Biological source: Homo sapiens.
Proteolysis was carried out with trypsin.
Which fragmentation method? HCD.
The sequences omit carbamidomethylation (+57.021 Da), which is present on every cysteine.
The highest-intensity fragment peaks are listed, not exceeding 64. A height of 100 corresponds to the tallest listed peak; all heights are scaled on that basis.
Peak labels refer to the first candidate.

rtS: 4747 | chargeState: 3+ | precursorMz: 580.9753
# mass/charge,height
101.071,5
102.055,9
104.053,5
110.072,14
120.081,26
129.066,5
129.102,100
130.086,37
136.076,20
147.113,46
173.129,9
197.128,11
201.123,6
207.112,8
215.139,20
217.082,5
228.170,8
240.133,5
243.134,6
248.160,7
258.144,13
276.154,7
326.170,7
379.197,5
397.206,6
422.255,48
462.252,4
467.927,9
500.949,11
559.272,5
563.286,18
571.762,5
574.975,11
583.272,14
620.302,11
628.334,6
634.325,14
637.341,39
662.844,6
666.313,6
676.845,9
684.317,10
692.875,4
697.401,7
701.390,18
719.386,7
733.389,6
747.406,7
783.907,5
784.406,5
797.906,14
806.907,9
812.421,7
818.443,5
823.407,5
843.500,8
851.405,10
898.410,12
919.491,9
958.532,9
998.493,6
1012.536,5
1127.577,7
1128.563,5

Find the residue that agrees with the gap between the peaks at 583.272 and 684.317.
The separation is 101.045, consistent with threonine (T) at residue mass 101.048.

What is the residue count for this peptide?
Length: 15 residues.

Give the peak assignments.
147.113 → y1+ +K
276.154 → y2+ +E
843.500 → y7+
422.255 → y7++
958.532 → y8+ +D
637.341 → y11++ +DTV
701.390 → y12++ +K
467.927 → y12+++
500.949 → y13+++ +V
583.272 → b5+
684.317 → b6+ +T
898.410 → b8+ +VD
620.302 → b11++ +GQR
676.845 → b12++ +I
733.389 → b13++ +L
797.906 → b14++ +E
129.102 → y1-H2O+
130.086 → y1-NH3+
258.144 → y2-H2O+
628.334 → y11-H2O++
692.875 → y12-NH3++
666.313 → b6-H2O+
574.975 → precursor-H2O+++
173.129 → int(TV-CO)
201.123 → int(TV)
215.139 → int(LE-CO)
217.082 → int(DT)
228.170 → int(VK)
243.134 → int(LE)
101.071 → imm(Q)
102.055 → imm(E)

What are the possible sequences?
1. [Gln->pyro-Glu]-QEVKDTVDGQRILEK	very high, 99%